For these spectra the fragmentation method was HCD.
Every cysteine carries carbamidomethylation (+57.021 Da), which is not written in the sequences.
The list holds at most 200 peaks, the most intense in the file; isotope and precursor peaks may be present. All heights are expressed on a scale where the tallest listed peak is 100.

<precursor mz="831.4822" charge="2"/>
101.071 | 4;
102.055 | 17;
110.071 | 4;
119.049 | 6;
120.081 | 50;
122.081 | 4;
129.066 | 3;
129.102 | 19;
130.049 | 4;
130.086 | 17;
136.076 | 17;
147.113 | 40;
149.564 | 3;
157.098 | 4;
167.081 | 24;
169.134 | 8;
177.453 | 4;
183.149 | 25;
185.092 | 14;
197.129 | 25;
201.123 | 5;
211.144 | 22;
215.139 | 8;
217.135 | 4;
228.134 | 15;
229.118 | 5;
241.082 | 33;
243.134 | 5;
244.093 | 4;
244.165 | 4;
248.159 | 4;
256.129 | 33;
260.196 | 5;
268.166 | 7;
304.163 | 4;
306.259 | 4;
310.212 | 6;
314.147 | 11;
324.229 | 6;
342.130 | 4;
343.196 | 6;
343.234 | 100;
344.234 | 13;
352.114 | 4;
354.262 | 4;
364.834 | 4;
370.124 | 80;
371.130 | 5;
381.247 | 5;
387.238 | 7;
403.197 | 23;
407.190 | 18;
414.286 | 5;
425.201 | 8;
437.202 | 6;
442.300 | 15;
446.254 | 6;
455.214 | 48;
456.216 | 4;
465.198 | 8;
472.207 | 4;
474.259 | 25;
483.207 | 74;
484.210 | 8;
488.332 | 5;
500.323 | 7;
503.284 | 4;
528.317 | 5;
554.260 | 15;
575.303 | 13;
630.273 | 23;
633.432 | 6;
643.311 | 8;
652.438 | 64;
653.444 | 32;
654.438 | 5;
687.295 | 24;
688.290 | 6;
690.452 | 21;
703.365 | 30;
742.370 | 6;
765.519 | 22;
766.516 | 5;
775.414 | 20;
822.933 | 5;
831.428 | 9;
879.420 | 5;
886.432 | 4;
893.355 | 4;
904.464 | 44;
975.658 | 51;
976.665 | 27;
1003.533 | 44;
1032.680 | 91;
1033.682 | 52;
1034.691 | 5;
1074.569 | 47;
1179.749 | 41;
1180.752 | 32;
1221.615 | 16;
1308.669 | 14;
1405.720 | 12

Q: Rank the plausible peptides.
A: (-17.03)-QEEIFGPILPIVPVK, probability 99%

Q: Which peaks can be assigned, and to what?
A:
- y3, 343.234
- y10, 1032.680
- b3, 370.124
- b4, 483.207
- y6, 652.438
- y10 iso1, 1033.682
- y9, 975.658
- imm. F, 120.081
- a4, 455.214
- y11, 1179.749
- y1, 147.113
- b2, 241.082
- y6 iso1, 653.444
- y11 iso1, 1180.752
- y9 iso1, 976.665
- internal VP, 197.129
- internal PI-CO, 183.149
- b6, 687.295
- b5, 630.273
- y7, 765.519
- internal PI, 211.144
- y1-H2O, 129.102
- imm. E, 102.055
- y1-NH3, 130.086
- y4, 442.300
- y3 iso1, 344.234
- internal EI-CO, 215.139
- b4-H2O, 465.198
- b4 iso1, 484.210
- internal VP-CO, 169.134
- internal GPI, 268.166
- internal PIV, 310.212
- internal PILPIV, 633.432
- internal PIL, 324.229
- y9^2, 488.332
- b3 iso1, 371.130
- y7 iso1, 766.516
- y10 iso2, 1034.691
- internal EI, 243.134
- internal GPIL, 381.247
- b8-H2O, 879.420
- b3-H2O, 352.114
- a4 iso1, 456.216
- a3, 342.130
- imm. Q, 101.071

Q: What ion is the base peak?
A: The peak at m/z 343.234 belongs to y3, i.e. the last 3 residues (PVK), charge 1+.